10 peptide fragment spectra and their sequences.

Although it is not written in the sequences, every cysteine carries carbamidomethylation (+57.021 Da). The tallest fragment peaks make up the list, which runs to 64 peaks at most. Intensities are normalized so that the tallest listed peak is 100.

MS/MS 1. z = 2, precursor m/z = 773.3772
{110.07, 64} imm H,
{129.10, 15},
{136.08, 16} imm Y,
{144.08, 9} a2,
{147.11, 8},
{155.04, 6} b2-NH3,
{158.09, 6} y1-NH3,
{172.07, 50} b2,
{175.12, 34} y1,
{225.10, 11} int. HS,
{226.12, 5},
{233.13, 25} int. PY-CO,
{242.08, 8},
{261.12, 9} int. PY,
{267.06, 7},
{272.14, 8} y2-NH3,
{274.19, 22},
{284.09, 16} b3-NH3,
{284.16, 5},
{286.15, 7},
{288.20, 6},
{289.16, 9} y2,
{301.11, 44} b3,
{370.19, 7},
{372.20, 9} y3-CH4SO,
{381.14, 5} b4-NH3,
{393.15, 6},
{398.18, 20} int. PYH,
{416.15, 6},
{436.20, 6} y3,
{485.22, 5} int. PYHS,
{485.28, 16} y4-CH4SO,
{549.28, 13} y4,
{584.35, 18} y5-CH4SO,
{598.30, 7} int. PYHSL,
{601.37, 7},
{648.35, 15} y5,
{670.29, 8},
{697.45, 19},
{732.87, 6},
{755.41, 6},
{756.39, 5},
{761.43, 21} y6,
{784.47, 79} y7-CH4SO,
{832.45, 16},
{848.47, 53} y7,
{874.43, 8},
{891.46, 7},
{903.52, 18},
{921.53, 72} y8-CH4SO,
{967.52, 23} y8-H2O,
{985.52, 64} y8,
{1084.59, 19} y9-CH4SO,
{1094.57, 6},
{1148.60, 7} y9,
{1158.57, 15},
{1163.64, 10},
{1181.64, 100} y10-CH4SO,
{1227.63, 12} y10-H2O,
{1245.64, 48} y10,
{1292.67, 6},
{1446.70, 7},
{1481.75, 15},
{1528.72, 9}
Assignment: NGEPYHSLVIM(+15.99)NR [99%]

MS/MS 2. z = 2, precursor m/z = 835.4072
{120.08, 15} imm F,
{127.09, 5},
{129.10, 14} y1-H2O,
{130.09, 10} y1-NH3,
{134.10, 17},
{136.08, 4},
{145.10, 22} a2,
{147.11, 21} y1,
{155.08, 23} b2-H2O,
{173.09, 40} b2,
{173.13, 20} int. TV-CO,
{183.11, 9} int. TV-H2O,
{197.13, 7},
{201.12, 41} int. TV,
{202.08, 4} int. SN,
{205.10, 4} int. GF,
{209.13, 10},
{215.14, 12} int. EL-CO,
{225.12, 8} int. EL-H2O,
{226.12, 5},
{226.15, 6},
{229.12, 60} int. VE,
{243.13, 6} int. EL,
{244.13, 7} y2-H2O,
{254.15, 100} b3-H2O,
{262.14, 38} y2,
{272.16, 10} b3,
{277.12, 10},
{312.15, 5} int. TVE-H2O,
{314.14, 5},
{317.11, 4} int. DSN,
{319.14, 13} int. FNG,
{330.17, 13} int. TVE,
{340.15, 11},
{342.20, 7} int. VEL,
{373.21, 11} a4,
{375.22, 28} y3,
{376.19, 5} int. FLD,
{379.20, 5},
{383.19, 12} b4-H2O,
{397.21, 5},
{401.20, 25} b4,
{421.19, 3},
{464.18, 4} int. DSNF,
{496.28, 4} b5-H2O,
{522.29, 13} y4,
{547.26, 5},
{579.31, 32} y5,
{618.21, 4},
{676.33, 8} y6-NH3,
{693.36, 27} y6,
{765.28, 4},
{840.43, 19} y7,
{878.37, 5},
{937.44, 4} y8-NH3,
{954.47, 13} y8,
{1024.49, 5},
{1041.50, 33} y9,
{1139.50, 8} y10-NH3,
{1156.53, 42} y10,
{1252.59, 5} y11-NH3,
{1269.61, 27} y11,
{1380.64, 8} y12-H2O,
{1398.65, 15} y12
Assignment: ATVELDSNFNGFLDK [99%]

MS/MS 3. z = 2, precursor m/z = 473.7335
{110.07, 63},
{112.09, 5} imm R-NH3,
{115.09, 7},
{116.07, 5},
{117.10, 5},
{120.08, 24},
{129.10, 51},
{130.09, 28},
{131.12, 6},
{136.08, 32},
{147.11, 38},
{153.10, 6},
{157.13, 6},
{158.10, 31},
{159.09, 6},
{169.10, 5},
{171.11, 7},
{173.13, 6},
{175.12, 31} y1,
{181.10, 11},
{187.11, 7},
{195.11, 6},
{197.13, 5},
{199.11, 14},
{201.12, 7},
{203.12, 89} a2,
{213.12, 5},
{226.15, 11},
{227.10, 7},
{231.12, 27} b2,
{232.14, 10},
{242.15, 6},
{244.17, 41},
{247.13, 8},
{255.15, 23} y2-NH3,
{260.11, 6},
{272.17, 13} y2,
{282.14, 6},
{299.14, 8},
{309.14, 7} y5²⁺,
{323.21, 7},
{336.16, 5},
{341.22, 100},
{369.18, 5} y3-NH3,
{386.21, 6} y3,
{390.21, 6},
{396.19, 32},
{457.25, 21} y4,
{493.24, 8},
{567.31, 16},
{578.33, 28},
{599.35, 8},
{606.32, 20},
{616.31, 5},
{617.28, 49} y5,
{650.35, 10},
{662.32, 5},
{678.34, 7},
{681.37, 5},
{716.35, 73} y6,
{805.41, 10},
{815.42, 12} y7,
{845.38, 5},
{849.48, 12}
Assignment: MVVCANPR [99%]

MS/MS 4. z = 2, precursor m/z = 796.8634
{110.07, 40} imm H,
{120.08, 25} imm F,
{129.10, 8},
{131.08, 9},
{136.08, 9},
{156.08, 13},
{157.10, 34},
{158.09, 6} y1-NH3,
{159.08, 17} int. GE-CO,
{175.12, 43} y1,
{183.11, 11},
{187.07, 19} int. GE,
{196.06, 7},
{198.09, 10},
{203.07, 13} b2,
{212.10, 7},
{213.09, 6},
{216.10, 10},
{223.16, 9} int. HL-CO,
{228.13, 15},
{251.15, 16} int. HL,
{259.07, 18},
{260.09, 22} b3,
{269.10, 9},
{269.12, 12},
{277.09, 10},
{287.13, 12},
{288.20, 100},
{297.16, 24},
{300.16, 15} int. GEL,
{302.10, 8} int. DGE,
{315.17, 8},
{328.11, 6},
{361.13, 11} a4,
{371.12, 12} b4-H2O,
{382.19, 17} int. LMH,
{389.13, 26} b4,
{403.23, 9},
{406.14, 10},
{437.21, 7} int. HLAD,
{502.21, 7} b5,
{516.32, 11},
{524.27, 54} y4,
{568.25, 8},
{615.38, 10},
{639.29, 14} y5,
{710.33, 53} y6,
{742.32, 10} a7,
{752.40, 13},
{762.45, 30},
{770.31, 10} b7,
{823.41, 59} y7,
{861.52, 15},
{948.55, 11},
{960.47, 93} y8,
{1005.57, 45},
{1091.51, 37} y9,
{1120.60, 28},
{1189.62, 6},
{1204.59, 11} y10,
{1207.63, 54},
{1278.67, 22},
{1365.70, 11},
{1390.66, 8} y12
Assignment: SDGELMHLADFMAR [99%]

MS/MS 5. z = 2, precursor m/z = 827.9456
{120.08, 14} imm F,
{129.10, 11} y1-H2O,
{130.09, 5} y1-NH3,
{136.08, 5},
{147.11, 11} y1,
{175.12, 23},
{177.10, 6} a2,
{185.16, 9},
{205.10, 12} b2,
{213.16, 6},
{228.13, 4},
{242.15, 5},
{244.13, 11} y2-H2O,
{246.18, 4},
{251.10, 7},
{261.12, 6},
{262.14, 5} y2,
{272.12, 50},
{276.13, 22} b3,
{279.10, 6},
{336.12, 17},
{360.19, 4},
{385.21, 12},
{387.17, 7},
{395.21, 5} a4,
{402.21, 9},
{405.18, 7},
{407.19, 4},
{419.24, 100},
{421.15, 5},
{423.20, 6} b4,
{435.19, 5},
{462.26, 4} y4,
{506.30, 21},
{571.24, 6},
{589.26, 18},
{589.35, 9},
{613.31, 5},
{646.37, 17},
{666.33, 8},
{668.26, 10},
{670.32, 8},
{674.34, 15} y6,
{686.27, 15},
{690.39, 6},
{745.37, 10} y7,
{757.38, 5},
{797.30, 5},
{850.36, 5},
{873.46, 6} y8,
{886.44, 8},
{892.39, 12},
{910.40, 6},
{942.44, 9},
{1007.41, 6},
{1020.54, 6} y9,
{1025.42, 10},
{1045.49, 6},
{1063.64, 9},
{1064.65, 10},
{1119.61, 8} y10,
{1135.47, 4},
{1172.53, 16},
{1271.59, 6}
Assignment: GFAFIVFKAPDSIDK [99%]

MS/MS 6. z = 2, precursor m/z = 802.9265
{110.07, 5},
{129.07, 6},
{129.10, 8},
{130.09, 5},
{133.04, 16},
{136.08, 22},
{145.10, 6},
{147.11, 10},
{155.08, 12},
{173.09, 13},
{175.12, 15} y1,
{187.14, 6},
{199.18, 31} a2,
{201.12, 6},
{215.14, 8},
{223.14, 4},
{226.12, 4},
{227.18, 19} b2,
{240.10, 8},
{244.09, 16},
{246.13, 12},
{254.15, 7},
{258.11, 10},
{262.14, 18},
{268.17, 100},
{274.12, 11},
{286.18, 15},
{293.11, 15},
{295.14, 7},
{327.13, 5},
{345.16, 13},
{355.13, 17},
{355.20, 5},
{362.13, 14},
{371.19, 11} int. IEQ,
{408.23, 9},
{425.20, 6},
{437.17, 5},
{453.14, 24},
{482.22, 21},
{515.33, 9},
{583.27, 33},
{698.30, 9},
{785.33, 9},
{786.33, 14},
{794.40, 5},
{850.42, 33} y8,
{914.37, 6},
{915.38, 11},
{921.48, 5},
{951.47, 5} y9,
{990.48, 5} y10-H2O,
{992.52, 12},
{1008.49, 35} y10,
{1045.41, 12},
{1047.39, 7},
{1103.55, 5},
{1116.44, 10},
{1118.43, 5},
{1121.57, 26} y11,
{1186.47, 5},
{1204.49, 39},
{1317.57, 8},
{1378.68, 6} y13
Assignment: IIEQLGTPSAAFMAR [90%]

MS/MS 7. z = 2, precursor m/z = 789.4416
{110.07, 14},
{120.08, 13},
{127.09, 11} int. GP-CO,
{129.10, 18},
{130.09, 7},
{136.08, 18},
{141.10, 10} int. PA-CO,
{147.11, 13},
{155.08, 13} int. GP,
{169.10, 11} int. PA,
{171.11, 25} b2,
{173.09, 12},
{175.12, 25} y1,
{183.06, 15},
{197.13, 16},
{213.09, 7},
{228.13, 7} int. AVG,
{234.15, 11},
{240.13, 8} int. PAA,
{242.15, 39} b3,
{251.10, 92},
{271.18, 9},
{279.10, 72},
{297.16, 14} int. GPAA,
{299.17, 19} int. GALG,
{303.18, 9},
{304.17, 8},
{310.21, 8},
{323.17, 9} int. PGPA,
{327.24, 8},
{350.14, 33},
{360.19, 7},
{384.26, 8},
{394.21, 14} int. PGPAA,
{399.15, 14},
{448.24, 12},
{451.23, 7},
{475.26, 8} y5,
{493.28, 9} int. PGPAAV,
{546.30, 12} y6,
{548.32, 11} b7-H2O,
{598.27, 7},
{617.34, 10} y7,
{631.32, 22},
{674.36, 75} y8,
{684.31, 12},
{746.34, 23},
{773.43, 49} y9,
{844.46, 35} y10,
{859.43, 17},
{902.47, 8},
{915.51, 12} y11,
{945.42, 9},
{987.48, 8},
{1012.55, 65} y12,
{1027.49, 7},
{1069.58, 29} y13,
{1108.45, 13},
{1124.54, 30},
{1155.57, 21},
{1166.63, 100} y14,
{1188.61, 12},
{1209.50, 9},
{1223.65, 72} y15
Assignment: LGALGPGPAAVGAAAAASR [99%]

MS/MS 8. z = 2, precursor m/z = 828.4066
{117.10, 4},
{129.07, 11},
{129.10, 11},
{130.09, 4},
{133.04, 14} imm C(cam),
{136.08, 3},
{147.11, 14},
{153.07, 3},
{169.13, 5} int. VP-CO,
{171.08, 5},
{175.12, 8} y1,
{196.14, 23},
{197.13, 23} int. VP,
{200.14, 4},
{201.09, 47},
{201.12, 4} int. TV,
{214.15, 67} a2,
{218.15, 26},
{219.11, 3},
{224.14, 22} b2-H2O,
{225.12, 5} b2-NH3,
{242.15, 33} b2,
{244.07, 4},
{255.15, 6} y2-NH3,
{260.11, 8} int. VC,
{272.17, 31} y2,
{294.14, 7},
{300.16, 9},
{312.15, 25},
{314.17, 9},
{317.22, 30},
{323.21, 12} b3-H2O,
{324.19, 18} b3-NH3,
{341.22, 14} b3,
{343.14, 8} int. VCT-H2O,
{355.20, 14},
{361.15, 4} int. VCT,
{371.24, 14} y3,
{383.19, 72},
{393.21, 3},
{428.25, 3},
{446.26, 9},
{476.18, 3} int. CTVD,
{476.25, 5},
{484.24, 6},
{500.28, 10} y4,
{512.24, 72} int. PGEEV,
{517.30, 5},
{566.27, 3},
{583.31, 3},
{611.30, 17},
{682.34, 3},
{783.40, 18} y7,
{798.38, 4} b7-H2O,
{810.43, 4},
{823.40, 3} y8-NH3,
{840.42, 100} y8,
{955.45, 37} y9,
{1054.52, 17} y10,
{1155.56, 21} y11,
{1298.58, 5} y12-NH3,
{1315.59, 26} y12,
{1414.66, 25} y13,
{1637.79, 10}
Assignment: QIVCTVDGPGEEVPR [99%]

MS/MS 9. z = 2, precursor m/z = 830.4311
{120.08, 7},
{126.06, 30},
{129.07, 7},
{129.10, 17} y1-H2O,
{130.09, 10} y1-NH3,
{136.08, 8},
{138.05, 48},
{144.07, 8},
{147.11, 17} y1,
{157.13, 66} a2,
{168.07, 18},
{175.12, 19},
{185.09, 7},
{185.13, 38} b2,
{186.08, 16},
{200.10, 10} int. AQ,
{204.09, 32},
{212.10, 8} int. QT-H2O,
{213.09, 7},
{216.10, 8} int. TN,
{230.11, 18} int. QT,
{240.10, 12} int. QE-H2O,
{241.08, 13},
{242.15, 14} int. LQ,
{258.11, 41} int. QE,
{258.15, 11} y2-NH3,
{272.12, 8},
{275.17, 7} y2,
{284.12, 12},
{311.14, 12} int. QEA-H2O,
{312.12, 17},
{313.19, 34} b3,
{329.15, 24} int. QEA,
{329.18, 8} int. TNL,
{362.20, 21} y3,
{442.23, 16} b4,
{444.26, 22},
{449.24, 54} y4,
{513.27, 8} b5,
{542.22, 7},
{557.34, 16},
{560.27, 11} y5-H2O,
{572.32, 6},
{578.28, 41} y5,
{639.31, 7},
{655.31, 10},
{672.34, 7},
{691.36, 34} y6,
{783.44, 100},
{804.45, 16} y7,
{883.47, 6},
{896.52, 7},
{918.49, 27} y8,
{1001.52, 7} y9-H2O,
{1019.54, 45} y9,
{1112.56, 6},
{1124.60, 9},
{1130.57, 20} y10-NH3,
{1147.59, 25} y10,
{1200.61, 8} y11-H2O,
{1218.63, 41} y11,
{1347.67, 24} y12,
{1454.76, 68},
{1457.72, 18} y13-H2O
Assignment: ALQEAQTNLLESSQK [99%]

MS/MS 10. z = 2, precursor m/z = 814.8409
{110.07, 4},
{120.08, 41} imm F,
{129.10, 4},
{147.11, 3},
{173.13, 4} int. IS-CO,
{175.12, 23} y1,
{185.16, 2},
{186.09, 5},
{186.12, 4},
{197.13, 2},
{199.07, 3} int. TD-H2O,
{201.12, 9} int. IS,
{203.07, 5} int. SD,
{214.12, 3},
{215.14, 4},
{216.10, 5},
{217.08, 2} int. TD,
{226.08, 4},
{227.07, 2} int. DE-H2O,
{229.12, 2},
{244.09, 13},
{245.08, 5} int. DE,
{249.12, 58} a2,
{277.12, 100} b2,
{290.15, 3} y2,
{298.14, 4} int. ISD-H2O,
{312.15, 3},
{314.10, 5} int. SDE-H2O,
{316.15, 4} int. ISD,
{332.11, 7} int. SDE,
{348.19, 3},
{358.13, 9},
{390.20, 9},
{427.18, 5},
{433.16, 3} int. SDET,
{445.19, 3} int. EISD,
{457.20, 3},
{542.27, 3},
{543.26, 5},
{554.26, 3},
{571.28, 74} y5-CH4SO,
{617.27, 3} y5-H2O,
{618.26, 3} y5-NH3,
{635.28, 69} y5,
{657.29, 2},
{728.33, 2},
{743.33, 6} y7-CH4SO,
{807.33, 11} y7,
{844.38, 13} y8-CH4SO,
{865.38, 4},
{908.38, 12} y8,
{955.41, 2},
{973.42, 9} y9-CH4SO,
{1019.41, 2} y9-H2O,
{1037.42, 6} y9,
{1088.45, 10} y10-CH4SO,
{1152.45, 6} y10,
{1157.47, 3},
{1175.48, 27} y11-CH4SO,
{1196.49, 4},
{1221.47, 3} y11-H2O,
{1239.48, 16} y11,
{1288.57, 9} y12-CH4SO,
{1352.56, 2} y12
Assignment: FEISDETGDPM(+15.99)TDR [99%]

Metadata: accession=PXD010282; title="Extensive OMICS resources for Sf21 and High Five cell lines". The study's record names Spodoptera frugiperda and Trichoplusia ni. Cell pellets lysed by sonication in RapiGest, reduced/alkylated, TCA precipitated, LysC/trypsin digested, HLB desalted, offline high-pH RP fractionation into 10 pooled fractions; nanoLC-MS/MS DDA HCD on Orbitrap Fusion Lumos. The sample was digested using trypsin. Fragment peaks have been charge-reduced to 1+ wherever their charge could be determined.